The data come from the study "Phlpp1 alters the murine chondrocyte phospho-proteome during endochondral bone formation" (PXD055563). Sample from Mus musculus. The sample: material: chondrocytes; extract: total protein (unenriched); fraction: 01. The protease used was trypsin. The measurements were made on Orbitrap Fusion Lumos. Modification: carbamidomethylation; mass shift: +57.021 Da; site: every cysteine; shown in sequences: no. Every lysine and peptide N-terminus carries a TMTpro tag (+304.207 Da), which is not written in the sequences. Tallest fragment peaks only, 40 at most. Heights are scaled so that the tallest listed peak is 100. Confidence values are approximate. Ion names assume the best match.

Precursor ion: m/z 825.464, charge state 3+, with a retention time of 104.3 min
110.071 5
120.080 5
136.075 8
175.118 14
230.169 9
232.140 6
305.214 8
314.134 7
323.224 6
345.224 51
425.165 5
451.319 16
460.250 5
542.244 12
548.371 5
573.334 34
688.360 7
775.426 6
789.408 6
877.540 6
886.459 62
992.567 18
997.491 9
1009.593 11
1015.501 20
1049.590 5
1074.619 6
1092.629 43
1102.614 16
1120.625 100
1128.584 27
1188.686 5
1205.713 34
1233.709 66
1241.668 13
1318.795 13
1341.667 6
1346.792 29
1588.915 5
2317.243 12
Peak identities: 175.118 (y1 +R), 232.140 (y2 +G), 345.224 (y3 +I), 460.250 (y4 +D), 573.334 (y5 +L), 688.360 (y6 +D), 789.408 (y7 +T), 886.459 (y8 +P), 1015.501 (y9 +E), 1128.584 (y10 +I), 1241.668 (y11 +L), 992.567 (b6), 1120.625 (b7 +Q), 1233.709 (b8 +L), 1346.792 (b9 +L), 1588.915 (b11 +IE), 997.491 (y9-H2O), 775.426 (b4-NH3), 1102.614 (b7-H2O), 1092.629 (a7), 1205.713 (a8), 1318.795 (a9), 314.134 (internal PTD), 542.244 (internal PTDLD), 305.214 (intact tag)
Possible identities:
- RETTISQLLIEPTDLDIGR 99%
Calculated mass: 2473.3713 Da | Bonds covered: 13 of 18 | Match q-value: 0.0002 | Protein: Kin of IRRE-like protein 1 (Kirrel1, Q80W68) | Taxon: Mus musculus | Measured neutral mass: 2473.370 Da